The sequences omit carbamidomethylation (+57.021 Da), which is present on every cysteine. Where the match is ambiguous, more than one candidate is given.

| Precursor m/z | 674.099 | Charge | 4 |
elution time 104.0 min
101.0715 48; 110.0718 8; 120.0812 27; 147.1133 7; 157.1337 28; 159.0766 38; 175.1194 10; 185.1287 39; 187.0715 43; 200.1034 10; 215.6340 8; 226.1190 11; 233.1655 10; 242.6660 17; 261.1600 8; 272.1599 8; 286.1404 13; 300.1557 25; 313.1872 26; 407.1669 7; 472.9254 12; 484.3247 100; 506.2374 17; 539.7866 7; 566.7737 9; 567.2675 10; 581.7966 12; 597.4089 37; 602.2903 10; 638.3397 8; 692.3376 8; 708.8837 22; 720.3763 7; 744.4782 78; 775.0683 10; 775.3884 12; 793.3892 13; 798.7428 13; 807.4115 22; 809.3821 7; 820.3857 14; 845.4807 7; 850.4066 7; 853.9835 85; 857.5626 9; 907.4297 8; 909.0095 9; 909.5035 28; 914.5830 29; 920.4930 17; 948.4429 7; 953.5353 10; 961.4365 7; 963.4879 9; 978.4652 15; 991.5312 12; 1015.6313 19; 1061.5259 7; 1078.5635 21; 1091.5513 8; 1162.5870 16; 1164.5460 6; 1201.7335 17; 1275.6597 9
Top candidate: DALANAAGHLDDLPGALSALSDLHAHK, 90%
Elemental formula: C116H185N35O39
Bonds covered: 10 of 26
Fragment annotation: 110.07 (imm. H) | 147.11 (y1) | 159.08 (a2) | 187.07 (b2) | 200.10 (int AAG) | 226.12 (int PGA) | 272.16 (a3) | 300.16 (b3) | 472.93 (y14+++) | 539.79 (y10++) | 708.88 (y14++) | 720.38 (y6) | 775.07 (y23+++) | 798.74 (y24+++) | 807.41 (y7) | 920.49 (y8) | 991.53 (y9) | 1078.56 (y10)

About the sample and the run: The sample analysed here came from Mus musculus. Proteolytic enzyme: trypsin. MS instrument: Q Exactive HF-X | fragmentation: HCD.